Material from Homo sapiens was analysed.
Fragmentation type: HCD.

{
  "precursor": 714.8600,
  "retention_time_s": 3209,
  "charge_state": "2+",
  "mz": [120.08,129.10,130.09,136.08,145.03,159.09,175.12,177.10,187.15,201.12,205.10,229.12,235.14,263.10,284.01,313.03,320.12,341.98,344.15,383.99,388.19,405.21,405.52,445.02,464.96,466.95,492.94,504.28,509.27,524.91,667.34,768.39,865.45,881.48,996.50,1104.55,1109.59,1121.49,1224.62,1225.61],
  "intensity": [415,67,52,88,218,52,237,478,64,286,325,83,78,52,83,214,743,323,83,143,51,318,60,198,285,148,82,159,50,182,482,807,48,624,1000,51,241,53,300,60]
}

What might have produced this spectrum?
{"GFDLDLTYVTER": 0.99}

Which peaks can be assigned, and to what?
175.12 y1, 405.21 y3, 504.28 y4, 667.34 y5, 768.39 y6, 881.48 y7, 996.50 y8, 1109.59 y9, 1224.62 y10, 205.10 b2, 320.12 b3, 388.19 y3-NH3, 177.10 a2, 201.12 int(VT), 229.12 int(DL), 263.10 int(FD), 344.15 int(DLD), 120.08 immonium F, 136.08 immonium Y